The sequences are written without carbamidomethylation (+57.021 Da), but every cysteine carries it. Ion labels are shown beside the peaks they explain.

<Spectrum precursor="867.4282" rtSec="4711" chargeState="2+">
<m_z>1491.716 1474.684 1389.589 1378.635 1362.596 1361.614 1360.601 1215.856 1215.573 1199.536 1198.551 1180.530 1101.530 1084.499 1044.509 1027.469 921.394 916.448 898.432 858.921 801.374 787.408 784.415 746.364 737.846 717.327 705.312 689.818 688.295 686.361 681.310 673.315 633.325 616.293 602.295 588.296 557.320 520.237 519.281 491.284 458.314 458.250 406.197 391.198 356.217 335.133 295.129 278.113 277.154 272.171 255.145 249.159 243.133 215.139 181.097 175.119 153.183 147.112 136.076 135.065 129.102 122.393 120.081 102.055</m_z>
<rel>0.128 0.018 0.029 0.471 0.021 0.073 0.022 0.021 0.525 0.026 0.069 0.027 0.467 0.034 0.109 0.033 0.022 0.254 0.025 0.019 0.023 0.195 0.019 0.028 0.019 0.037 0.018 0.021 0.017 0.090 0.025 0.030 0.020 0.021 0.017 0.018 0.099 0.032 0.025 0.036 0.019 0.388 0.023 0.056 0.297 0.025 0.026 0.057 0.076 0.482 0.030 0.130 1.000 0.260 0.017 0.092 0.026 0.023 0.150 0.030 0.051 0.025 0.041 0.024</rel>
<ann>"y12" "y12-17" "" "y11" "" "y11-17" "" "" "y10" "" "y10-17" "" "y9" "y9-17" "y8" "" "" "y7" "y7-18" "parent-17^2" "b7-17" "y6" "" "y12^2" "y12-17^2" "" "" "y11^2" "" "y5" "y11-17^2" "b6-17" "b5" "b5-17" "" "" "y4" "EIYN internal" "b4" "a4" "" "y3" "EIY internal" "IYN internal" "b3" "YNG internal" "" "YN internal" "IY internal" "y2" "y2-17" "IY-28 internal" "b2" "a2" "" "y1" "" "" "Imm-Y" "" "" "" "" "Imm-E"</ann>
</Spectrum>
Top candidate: IEIYNGQETEVWPR - 0.99
PTMs: none; Elemental formula: C78H116N20O25; Calculated monoisotopic mass: 1732.8420 Da; Precursor mass error: -0.1 ppm; Share of listed intensity explained: 91%; Cleavages seen: 12 of 13; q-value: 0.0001; Protein match: UTP-monosaccharide-1-phosphate uridylyltransferase (AXG93_1913s1990, A0A176WJ05); Taxon: Marchantia polymorpha; Measured neutral mass: 1732.842 Da; Residues the ladder does not order: I1-E2

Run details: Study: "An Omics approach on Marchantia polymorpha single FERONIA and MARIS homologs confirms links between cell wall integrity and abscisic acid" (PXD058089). Origin (species): Marchantia polymorpha. Sample details: run type: fraction series; material: thallus with rhizoids; pooled conditions: Tak-1, Tak-2, Mpfer-1, Mpmri-1; extract: strong cation exchange fractionation; fraction: SCX fraction 7. Proteins were proteolysed with trypsin. The instrument was Q Exactive Plus, and the fragmentation method was HCD.